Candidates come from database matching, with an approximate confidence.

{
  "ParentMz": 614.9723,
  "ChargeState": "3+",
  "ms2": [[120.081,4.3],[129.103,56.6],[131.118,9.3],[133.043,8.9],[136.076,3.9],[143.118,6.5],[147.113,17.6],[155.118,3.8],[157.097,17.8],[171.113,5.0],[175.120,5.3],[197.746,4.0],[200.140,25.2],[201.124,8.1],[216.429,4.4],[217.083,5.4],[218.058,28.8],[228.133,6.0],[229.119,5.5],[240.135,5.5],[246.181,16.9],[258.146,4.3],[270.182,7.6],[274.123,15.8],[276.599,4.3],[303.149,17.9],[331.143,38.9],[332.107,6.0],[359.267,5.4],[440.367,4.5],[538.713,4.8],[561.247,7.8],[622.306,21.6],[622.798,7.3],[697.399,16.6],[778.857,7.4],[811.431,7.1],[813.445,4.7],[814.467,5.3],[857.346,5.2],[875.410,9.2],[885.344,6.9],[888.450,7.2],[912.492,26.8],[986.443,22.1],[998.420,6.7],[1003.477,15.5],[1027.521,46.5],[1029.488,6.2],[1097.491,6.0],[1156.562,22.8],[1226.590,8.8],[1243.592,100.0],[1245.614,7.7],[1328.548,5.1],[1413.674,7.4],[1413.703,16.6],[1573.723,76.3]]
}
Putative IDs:
1. GVIC(cam)GISEDTNSNHIVK [99%]
PTMs: carbamidomethylation on C4
Chemical formula: C76H127N23O28S
Theoretical neutral mass: 1841.8942 Da
Matched intensity: 70%
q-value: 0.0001
Neutral mass: 1841.895 Da
Ion assignments:
129.103,a2
133.043,C(cam) immonium
143.118,internal-GI-CO
147.113,y1
157.097,b2
171.113,internal-GI
201.124,internal-IS
217.083,internal-SE
218.058,internal-C(cam)G
240.135,internal-GIS-H2O
246.181,y2
258.146,internal-GIS
270.182,b3
274.123,internal-IC(cam)
331.143,internal-IC(cam)G
332.107,internal-SED
359.267,y3
622.306,y11^2
697.399,y6
778.857,y14-NH3^2
912.492,y8
1027.521,y9
1156.562,y10
1243.592,y11
1413.703,y13
1573.723,y14

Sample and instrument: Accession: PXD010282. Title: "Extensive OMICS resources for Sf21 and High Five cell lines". The study covers Spodoptera frugiperda and Trichoplusia ni. Conditions of this sample: strain: High Five; material: cells; extract: tryptic peptides, high pH reversed-phase prefractionated; method: MaxQuant Andromeda peak list, HCD FTMS. The protein sample was treated with trypsin for digestion. Fragment m/z values are singly charged equivalents where a charge could be assigned, and as recorded otherwise.